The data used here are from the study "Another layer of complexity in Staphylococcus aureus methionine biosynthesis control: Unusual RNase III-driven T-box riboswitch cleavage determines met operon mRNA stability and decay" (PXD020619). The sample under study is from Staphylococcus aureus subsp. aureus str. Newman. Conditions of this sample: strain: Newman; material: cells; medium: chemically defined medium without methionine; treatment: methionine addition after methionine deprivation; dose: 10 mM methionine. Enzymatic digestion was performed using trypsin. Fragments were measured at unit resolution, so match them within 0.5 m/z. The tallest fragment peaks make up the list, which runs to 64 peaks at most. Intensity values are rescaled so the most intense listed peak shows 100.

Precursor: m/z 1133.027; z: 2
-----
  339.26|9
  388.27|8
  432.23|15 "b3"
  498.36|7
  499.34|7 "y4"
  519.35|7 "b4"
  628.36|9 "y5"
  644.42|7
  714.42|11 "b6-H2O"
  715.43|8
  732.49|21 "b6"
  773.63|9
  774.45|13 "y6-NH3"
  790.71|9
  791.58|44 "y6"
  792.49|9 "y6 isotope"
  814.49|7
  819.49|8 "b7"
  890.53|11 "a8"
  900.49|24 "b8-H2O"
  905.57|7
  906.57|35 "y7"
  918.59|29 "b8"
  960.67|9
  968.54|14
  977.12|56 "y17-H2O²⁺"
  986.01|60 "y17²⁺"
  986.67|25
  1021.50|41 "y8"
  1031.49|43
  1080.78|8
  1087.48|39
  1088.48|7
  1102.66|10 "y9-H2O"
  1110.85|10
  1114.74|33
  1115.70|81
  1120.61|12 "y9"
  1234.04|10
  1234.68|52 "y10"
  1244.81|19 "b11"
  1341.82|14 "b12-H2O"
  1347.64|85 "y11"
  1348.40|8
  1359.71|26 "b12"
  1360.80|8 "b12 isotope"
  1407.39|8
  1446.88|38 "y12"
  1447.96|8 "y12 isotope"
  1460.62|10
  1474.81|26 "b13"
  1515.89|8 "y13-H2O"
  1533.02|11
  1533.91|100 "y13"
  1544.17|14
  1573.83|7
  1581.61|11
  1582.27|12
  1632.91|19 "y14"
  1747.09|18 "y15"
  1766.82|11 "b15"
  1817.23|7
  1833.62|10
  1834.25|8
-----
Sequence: YMHSNVSVLNVDDYENSIR(+10) 99%
Molecular formula: C90[13C]6H147N23[15N]4O34S
Calculated mass: 2264.0407 Da
Share of listed intensity explained: 65%
Species: Staphylococcus aureus
Order not shown by the fragments: Y1-M2, N16-R19